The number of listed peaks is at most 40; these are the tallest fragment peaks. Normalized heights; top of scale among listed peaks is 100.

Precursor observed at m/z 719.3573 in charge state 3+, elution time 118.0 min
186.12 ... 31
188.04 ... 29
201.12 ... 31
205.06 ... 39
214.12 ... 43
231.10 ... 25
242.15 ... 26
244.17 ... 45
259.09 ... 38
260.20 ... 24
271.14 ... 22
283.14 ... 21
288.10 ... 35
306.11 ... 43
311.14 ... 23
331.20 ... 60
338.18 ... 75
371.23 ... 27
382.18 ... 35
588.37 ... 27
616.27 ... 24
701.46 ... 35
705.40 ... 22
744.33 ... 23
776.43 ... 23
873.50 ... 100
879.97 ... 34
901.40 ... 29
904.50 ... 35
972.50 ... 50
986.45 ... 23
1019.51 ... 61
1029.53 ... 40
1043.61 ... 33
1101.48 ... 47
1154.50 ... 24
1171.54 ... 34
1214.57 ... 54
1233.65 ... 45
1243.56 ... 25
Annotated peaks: [(338.18, "y2 +YR"), (616.27, "y4 +YD"), (744.33, "y5 +Q"), (986.45, "y7 +EL"), (1101.48, "y8 +D"), (1214.57, "y9 +I"), (259.09, "b2 +EE"), (231.10, "a2")]
Ranked matches:
1. EEIASLNGKIDELQYDYR	very likely
Formula: C94H146N24O34
Matched intensity: 21%
Backbone bonds with an ion: 7 of 17
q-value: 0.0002
Source protein: Outer membrane lipoprotein BamD-like domain-containing protein (CT0640, Q8KEP6)
Location: 49-66
Organism: Chlorobaculum tepidum
Residues the ladder does not order: I3-K9, E12-L13, Y15-D16, Y17-R18

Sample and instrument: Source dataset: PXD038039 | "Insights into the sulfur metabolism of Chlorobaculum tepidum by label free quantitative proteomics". Sample: Chlorobaculum tepidum TLS. Proteins were cut into peptides with trypsin. Acquired with HCD fragmentation.